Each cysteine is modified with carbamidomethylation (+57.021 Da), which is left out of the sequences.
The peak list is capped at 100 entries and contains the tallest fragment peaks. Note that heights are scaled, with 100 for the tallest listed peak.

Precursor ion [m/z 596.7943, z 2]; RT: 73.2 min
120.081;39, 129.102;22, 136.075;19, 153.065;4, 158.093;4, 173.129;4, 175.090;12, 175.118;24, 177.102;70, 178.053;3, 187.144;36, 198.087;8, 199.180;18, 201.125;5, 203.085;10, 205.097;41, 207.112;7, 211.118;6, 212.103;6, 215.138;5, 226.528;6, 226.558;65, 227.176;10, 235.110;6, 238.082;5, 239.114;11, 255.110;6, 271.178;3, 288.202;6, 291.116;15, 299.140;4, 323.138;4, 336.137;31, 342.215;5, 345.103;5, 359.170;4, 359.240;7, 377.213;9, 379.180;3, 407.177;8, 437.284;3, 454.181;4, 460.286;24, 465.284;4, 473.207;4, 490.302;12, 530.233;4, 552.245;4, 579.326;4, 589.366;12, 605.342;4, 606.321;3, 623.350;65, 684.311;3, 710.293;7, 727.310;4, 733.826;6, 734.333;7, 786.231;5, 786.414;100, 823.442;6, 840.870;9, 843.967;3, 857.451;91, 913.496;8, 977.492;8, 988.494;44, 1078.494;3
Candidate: GFMAYYTALR 99%
Modifications: none
Molecular formula: C56H81N13O14S
Intensity explained: 62%
Backbone bonds with an ion: 8 of 9
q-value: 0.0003
From protein: Peptidase S8 (CBS1_04240, A0ABX5QRB4)
Protein positions: 540-549
Specificity: one end was not made by the enzyme
Residues whose order the peaks leave open: G1-F2
Peak identities: {"175.118": "y1", "288.202": "y2", "359.240": "y3", "460.286": "y4", "623.350": "y5", "786.414": "y6", "857.451": "y7", "988.494": "y8", "205.097": "b2", "336.137": "b3", "407.177": "b4", "158.093": "y1-17", "271.178": "y2-17", "342.215": "y3-17", "605.342": "y5-18", "606.321": "y5-17", "177.102": "a2", "379.180": "a4", "175.090": "int. MA-28", "203.085": "int. MA", "207.112": "int. AY-28", "235.110": "int. AY", "120.081": "immonium F", "136.075": "immonium Y"}

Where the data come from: organism=Fervidobacterium changbaicum. Comparative shotgun proteomics of the thermophilic bacterium Fervidobacterium changbaicum CBS-1 grown anaerobically on chicken feather or glucose as sole carbon source. Cellular proteome and exoproteome were analysed to find enzymes involved in feather keratin degradation. The digesting enzyme was trypsin. Measurements were performed with Orbitrap Exploris 480 as the instrument.